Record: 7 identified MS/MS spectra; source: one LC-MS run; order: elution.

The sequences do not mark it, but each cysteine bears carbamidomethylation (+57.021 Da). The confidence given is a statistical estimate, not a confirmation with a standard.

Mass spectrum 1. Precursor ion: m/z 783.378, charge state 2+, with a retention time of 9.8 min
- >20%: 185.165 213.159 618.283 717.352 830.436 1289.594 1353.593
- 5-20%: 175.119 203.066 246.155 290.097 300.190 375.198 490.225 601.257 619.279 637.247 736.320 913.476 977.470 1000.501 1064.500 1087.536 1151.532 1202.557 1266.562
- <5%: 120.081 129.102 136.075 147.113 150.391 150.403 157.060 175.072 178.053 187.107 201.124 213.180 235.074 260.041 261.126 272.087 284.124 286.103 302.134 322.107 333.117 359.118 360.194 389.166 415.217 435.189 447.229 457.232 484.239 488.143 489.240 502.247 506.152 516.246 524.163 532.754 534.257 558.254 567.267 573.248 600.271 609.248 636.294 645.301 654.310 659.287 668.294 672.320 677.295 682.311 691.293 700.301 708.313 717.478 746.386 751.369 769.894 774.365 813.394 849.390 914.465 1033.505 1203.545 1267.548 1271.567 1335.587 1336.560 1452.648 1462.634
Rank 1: IVSDSSM(ox)LVQDEAR
Confidence in the match: high
Alternative assignments: none found
Elemental formula: C63H108N18O26S | Share of listed intensity explained: 86% | Bonds covered: 13 of 13 | Neutral mass: 1564.741 Da
Ion assignments: internal SS-H2O = 157.06, internal SS = 175.07, y1 = 175.12, a2 = 185.17, internal VS = 187.11, internal SD = 203.07, b2 = 213.16, internal SM(ox) = 235.07, y2 = 246.16, internal M(ox)L = 261.13, internal SDS-H2O = 272.09, internal VSD-H2O = 284.12, internal SDS = 290.10, b3 = 300.19, internal VSD = 302.13, internal SSM(ox) = 322.11, internal M(ox)LV = 360.19, y3 = 375.20, internal VSDS = 389.17, b4 = 415.22, internal SSM(ox)L = 435.19, internal SM(ox)LV = 447.23, b5-H2O = 484.24, y8++ = 489.24, y4 = 490.23, b5 = 502.25, y9++ = 532.75, y10-H2O++ = 567.27, y5-H2O = 600.27, y5-NH3 = 601.26, y5 = 618.28, y12-CH4SO++ = 645.30, y12-H2O++ = 668.29, b7-CH4SO = 672.32, y12++ = 677.30, y6 = 717.35, b7 = 736.32, precursor-H2O++ = 774.37, y7 = 830.44, y8-CH4SO = 913.48, y8 = 977.47, y9-CH4SO = 1000.50, y9 = 1064.50, y10-CH4SO = 1087.54, y10 = 1151.53, y11-CH4SO = 1202.56, y11 = 1266.56, y12-CH4SO = 1289.59, y12-H2O = 1335.59, y12-NH3 = 1336.56, y12 = 1353.59, y13 = 1452.65

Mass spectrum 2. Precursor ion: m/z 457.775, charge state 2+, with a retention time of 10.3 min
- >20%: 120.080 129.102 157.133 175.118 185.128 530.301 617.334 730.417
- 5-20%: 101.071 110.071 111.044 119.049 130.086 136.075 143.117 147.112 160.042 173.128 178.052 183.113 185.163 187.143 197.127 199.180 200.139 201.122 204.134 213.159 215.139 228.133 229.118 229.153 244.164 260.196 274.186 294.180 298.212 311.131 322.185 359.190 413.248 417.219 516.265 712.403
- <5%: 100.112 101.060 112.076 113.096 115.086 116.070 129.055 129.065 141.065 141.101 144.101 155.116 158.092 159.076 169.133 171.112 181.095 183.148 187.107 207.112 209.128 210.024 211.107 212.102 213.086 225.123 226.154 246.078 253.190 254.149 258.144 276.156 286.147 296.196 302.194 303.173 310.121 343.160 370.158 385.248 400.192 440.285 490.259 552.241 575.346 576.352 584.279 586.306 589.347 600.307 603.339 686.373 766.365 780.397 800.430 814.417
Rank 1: ALLSLNQR
Confidence in the match: high
Alternative assignments: none found
Elemental formula: C39H71N13O12 | Share of listed intensity explained: 54% | Bonds covered: 6 of 7 | Neutral mass: 913.535 Da
Ion assignments: immonium Q = 101.07, a2 = 157.13, y1-NH3 = 158.09, internal LS-CO = 173.13, y1 = 175.12, internal LS-H2O = 183.11, b2 = 185.13, internal LN-CO = 200.14, internal LS = 201.12, internal LN = 228.13, y2-NH3 = 286.15, b3 = 298.21, y2 = 303.17, y3-NH3 = 400.19, y7-H2O++ = 413.25, y3 = 417.22, y4 = 530.30, y5-NH3 = 600.31, y5 = 617.33, y6-H2O = 712.40, y6 = 730.42

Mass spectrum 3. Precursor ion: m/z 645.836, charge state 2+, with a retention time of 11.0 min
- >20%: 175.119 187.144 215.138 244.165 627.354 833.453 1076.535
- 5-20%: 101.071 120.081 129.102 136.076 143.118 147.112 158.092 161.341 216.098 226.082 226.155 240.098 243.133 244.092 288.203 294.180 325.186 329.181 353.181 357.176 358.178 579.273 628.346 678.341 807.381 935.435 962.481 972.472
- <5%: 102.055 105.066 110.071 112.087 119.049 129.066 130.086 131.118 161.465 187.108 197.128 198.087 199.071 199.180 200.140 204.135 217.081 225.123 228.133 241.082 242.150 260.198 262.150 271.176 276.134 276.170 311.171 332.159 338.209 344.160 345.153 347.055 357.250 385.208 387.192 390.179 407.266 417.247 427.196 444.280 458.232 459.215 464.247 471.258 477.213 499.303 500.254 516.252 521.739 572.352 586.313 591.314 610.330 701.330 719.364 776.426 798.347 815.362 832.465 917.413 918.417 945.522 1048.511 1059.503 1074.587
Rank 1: TINEGGFQSIPK
Confidence in the match: high
Alternative assignments: none found
Elemental formula: C57H91N15O19 | Share of listed intensity explained: 53% | Bonds covered: 8 of 11 | Neutral mass: 1289.657 Da
Ion assignments: immonium Q = 101.07, immonium E = 102.06, immonium F = 120.08, y1-H2O = 129.10, y1-NH3 = 130.09, y1 = 147.11, a2 = 187.14, b2-H2O = 197.13, internal QS-H2O = 198.09, internal IN-CO = 200.14, b2 = 215.14, internal QS = 216.10, internal NE-H2O = 226.08, y2-H2O = 226.16, internal IN = 228.13, internal NE = 244.09, y2 = 244.17, internal FQ = 276.13, b3-H2O = 311.17, b3 = 329.18, internal INE = 357.18, y3 = 357.25, internal GGFQ = 390.18, y4 = 444.28, y11-H2O++ = 586.31, b7-H2O = 701.33, y7 = 776.43, y8 = 833.45, y9 = 962.48, y10-NH3 = 1059.50, y10 = 1076.54

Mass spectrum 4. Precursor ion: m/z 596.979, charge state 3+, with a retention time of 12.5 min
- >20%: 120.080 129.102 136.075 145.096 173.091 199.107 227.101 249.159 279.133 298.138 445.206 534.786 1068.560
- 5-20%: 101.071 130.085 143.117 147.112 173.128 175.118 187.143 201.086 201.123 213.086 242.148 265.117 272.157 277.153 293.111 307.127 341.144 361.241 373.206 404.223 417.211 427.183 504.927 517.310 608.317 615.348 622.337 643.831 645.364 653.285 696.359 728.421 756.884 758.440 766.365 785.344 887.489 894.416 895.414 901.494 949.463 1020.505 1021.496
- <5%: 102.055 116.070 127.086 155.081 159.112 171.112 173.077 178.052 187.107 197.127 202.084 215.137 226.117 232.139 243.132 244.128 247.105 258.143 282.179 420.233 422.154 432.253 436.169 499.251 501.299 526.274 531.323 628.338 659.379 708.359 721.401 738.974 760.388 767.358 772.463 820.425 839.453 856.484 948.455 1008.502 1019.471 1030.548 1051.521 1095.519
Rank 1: LYPEAFPDQINKPEK
Confidence in the match: high
Alternative assignments: none found
Elemental formula: C83H125N19O25 | Share of listed intensity explained: 48% | Bonds covered: 11 of 14 | Neutral mass: 1787.915 Da
Ion assignments: immonium Q = 101.07, immonium E = 102.06, immonium F = 120.08, y1-H2O = 129.10, y1-NH3 = 130.09, immonium Y = 136.08, y1 = 147.11, y3++ = 187.11, y4-H2O++ = 242.15, a2 = 249.16, y2-H2O = 258.14, b2 = 277.15, internal PEA = 298.14, internal PDQ = 341.14, y3 = 373.21, y7-NH3++ = 420.23, internal PEAF = 445.21, y4 = 501.30, y13+++ = 504.93, y9-NH3++ = 526.27, y9++ = 534.79, y10++ = 608.32, y5 = 615.35, y11++ = 643.83, internal PDQINK = 696.36, y12++ = 708.36, y6 = 728.42, y13++ = 756.88, y7-NH3 = 839.45, y7 = 856.48, y9 = 1068.56

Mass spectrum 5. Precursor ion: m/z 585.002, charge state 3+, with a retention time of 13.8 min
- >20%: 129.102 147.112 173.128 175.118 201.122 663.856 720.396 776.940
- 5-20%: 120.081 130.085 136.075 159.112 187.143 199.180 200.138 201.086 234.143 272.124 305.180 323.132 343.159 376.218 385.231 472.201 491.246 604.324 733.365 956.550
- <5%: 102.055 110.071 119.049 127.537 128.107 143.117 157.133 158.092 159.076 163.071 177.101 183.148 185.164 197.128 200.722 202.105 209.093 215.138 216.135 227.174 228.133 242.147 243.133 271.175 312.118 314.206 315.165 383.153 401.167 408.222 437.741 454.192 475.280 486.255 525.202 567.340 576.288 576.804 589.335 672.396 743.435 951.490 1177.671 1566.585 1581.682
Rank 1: SILLNRPQNIIDAASK
Confidence in the match: high
Alternative assignments: none found
Elemental formula: C76H133N23O24 | Share of listed intensity explained: 58% | Bonds covered: 9 of 15 | Neutral mass: 1751.984 Da
Ion assignments: y1-H2O = 129.10, y1-NH3 = 130.09, y1 = 147.11, internal AS = 159.08, a2 = 173.13, internal IL-CO = 199.18, internal LN-CO = 200.14, b2 = 201.12, y2-H2O = 216.14, internal IL = 227.17, internal LN = 228.13, y2 = 234.14, y3 = 305.18, b3 = 314.21, y4 = 376.22, y5 = 491.25, y6 = 604.32, y12++ = 663.86, y13++ = 720.40, y14++ = 776.94

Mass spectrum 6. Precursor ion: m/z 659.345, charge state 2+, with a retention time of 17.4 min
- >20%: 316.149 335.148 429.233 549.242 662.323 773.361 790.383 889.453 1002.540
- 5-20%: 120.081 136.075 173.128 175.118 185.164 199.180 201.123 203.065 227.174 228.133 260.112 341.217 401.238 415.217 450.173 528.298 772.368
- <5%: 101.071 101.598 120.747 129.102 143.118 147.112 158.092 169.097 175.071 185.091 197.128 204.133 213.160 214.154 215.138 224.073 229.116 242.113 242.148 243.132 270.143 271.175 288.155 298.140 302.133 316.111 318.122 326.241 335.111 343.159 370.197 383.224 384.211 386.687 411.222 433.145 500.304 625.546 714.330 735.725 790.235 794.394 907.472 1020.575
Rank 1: SDLLVQIVDCR
Confidence in the match: high
Alternative assignments: none found
Elemental formula: C55H96N16O19S | Share of listed intensity explained: 83% | Bonds covered: 9 of 10 | Neutral mass: 1316.675 Da
Ion assignments: immonium Q = 101.07, y1-NH3 = 158.09, a2 = 175.07, y1 = 175.12, internal LV-CO = 185.16, internal LL-CO = 199.18, internal DL-CO = 201.12, b2 = 203.07, internal LV = 213.16, internal QI-CO = 214.15, internal LL = 227.17, internal VQ = 228.13, internal DL = 229.12, internal QI = 242.15, a3 = 288.16, b3-H2O = 298.14, b3 = 316.15, y2-NH3 = 318.12, internal LLV = 326.24, y2 = 335.15, internal LVQ = 341.22, y6-H2O++ = 386.69, a4 = 401.24, b4-H2O = 411.22, b4 = 429.23, y3-NH3 = 433.15, y3 = 450.17, a5 = 500.30, b5 = 528.30, y4 = 549.24, y5 = 662.32, y6-H2O = 772.37, y6-NH3 = 773.36, y6 = 790.38, y7 = 889.45, y8 = 1002.54

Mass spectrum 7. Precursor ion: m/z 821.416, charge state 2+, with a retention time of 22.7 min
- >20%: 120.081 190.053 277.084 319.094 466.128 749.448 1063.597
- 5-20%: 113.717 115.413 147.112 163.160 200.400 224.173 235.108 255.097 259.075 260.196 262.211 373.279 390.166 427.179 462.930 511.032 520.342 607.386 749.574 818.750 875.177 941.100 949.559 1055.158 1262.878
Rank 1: (ac)-M(ox)EM(ox)INTVAASFLLK
Confidence in the match: high
Alternative assignments: none found
Elemental formula: C72H120N16O23S2 | Share of listed intensity explained: 78% | Bonds covered: 11 of 13 | Neutral mass: 1640.817 Da
Ion assignments: immonium F = 120.08, y1 = 147.11, b1 = 190.05, internal SF = 235.11, b2-CH4SO = 255.10, internal EM(ox)-H2O = 259.08, y2 = 260.20, internal EM(ox) = 277.08, b2 = 319.09, y3 = 373.28, internal EM(ox)I = 390.17, b3 = 466.13, y4 = 520.34, y5 = 607.39, y7 = 749.45, y9 = 949.56, y10 = 1063.60

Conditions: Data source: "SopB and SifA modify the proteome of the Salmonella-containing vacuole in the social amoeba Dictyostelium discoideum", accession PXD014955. Organisms in this study: Dictyostelium discoideum and Salmonella enterica subsp. enterica serovar Typhimurium str. 14028S. Experimental condition: fraction: gel slice 4. Enzymatic digestion was performed using trypsin. Mass spectrometer: Q Exactive. Fragmentation method: HCD.